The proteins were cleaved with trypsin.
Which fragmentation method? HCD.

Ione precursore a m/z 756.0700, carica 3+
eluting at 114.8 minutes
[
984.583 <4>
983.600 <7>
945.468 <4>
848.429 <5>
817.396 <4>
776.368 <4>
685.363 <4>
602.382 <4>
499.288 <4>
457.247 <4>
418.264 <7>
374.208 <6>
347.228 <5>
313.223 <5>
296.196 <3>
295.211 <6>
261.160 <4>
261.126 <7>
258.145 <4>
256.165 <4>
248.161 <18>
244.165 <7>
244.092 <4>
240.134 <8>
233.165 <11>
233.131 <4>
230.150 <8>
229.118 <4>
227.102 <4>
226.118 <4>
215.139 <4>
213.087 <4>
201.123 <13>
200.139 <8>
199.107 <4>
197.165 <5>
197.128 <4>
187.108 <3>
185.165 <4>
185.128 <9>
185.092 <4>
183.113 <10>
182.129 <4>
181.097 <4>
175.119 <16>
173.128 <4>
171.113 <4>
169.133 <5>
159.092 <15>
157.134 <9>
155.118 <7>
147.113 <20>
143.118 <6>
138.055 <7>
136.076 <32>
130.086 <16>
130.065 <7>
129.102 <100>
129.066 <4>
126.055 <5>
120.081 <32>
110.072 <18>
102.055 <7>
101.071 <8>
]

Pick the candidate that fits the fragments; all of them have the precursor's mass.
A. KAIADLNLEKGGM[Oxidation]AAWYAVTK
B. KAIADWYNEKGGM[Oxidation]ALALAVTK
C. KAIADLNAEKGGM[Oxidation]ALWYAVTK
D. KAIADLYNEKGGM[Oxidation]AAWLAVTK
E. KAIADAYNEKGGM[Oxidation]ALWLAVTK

Candidate B, KAIADWYNEKGGM[Oxidation]ALALAVTK.

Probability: 99%
Assigned peaks: 102.06 imm E; 129.10 y1-H2O; 130.09 y1-NH3; 136.08 imm Y; 147.11 y1; 159.09 imm W; 182.13 b2-H2O; 183.11 b2-NH3; 200.14 b2; 201.12 y4-NH3^2; 230.15 y2-H2O; 248.16 y2; 256.17 AIA internal; 295.21 b3-H2O; 296.20 b3-NH3; 313.22 b3; 347.23 y3; 418.26 y4; 499.29 b5; 602.38 y6; 685.36 b6; 776.37 b14^2; 848.43 b7